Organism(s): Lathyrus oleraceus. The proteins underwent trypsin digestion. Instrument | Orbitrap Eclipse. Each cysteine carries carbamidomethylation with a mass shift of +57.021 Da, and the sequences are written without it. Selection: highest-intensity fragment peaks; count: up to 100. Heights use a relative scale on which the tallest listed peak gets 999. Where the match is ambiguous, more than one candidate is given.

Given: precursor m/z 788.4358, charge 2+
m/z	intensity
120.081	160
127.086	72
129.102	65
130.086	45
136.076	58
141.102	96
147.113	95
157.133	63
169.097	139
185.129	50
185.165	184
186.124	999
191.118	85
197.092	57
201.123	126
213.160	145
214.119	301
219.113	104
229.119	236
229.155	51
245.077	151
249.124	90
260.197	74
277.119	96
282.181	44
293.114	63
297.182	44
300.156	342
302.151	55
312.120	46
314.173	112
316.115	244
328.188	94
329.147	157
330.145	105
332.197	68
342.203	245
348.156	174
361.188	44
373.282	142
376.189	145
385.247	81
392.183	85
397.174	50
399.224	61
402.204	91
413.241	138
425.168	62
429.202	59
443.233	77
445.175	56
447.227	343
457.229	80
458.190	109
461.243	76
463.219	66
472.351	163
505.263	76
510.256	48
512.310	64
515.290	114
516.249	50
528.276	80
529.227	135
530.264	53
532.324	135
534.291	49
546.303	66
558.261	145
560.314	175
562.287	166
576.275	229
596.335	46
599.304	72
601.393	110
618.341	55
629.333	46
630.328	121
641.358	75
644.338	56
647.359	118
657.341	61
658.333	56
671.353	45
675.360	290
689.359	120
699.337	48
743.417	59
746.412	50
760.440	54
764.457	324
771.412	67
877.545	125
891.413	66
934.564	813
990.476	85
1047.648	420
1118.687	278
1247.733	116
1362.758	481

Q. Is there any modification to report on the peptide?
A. None to report.

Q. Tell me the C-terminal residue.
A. Lysine (K)

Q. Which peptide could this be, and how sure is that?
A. NVDEALGIYEVLIK (0.99)

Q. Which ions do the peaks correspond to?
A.
m/z 147.11: y1
m/z 260.20: y2
m/z 373.28: y3
m/z 472.35: y4
m/z 601.39: y5
m/z 764.46: y6
m/z 877.55: y7
m/z 934.56: y8
m/z 1047.65: y9
m/z 1118.69: y10
m/z 1247.73: y11
m/z 1362.76: y12
m/z 214.12: b2
m/z 329.15: b3
m/z 458.19: b4
m/z 529.23: b5
m/z 699.34: b7
m/z 129.10: y1-H2O
m/z 130.09: y1-NH3
m/z 197.09: b2-NH3
m/z 312.12: b3-NH3
m/z 186.12: a2
m/z 314.17: int EAL
m/z 316.12: int DEA
m/z 342.20: int EVL
m/z 392.18: int YEV
m/z 429.20: int DEAL
m/z 463.22: int GIYE
m/z 136.08: immonium Y